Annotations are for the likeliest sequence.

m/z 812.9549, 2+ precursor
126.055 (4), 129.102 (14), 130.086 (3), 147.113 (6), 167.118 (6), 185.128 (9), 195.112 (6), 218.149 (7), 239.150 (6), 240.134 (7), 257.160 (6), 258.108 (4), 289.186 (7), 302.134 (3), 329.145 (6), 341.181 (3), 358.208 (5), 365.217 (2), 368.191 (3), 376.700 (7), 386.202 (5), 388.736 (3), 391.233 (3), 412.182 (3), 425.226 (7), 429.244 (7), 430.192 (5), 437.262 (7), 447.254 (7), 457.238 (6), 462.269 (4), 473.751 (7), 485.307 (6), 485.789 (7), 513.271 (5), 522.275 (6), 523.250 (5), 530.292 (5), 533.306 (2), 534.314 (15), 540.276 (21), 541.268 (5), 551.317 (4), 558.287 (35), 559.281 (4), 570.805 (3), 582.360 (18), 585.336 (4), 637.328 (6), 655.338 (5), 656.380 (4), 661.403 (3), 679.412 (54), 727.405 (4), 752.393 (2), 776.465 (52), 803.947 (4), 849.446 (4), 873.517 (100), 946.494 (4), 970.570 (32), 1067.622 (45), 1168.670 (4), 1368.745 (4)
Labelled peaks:
* 147.11 = y1 +K
* 218.15 = y2 +A
* 289.19 = y3 +A
* 485.31 = y5 +PV
* 582.36 = y6 +P
* 679.41 = y7 +P
* 776.47 = y8 +P
* 388.74 = y8²⁺
* 873.52 = y9 +P
* 437.26 = y9²⁺
* 970.57 = y10 +P
* 485.79 = y10²⁺
* 1067.62 = y11 +P
* 534.31 = y11²⁺
* 1168.67 = y12 +T
* 1368.75 = y14 +EA
* 257.16 = b2 +KQ
* 386.20 = b3 +E
* 457.24 = b4 +A
* 558.29 = b5 +T
* 655.34 = b6 +P
* 752.39 = b7 +P
* 849.45 = b8 +P
* 425.23 = b8²⁺
* 946.49 = b9 +P
* 473.75 = b9²⁺
* 522.28 = b10²⁺ +P
* 570.81 = b11²⁺ +P
* 129.10 = y1-H2O
* 130.09 = y1-NH3
* 239.15 = b2-H2O
* 240.13 = b2-NH3
* 368.19 = b3-H2O
* 540.28 = b5-H2O
* 637.33 = b6-H2O
* 513.27 = b10-H2O²⁺
* 358.21 = a3
* 429.24 = a4
* 530.29 = a5
* 803.95 = precursor-H2O²⁺
* 167.12 = int. PP-CO
* 195.11 = int. PP
* 258.11 = int. QE
* 302.13 = int. EAT
* 329.15 = int. QEA
* 365.22 = int. PPVA
* 391.23 = int. PPPV
* 430.19 = int. QEAT
* 462.27 = int. PPPVA
* 533.31 = int. PPPVAA
* 585.34 = int. PPPPPV
Sequences that fit:
- KQEATPPPPPPPVAAK - 0.99
Modified residues: none; Monoisotopic mass: 1623.8984 Da; Error: -2.0 ppm; Bonds covered: 13 of 15; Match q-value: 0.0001

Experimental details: Source organism: Marchantia polymorpha. Protease used: trypsin. Mass spectrometer Orbitrap Exploris 480, fragmentation HCD.